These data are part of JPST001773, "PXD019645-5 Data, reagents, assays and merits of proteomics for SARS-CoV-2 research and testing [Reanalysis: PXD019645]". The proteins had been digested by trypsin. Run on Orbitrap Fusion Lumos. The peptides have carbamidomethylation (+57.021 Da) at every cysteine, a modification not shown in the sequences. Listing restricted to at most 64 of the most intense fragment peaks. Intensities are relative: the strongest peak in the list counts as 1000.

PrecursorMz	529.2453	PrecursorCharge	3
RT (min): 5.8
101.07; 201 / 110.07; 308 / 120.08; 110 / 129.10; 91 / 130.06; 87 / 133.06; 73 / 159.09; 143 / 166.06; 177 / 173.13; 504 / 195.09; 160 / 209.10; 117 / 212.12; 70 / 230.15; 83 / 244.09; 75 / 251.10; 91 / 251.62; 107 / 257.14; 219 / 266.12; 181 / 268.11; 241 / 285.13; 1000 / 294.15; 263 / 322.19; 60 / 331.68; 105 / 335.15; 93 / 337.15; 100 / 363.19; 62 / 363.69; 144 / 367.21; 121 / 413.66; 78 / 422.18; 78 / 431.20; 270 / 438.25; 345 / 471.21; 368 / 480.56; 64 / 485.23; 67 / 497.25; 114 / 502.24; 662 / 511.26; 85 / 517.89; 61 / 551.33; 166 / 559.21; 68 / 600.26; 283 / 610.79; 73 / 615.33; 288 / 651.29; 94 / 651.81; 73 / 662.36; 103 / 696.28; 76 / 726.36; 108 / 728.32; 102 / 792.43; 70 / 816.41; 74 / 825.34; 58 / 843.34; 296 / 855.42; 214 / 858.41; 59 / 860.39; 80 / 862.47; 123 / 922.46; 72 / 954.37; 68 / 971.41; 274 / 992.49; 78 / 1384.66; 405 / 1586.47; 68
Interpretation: FHWEQDQIAHM(ox)K [99%]
PTMs: oxidation on M11
Matched intensity: 64%
Bonds covered: 9 of 11
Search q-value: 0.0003
Measured neutral mass: 1584.714 Da
Order taken from the database: F1-H2, M11-K12
Assigned peaks: [(294.15, "y2"), (431.20, "y3"), (502.24, "y4"), (251.62, "y4²⁺"), (615.33, "y5"), (858.41, "y7"), (651.29, "y10²⁺"), (285.13, "b2"), (471.21, "b3"), (600.26, "b4"), (728.32, "b5"), (843.34, "b6"), (422.18, "b6²⁺"), (971.41, "b7"), (129.10, "y1-H2O"), (230.15, "y2-CH4SO"), (367.21, "y3-CH4SO"), (438.25, "y4-CH4SO"), (551.33, "y5-CH4SO"), (726.36, "y6-NH3"), (363.69, "y6-NH3²⁺"), (485.23, "y8-NH3²⁺"), (825.34, "b6-H2O"), (413.66, "b6-NH3²⁺"), (954.37, "b7-NH3"), (257.14, "a2"), (209.10, "internal-AH"), (244.09, "internal-QD"), (322.19, "internal-IAH"), (559.21, "internal-WEQD"), (101.07, "immonium Q"), (110.07, "immonium H"), (120.08, "immonium F"), (159.09, "immonium W")]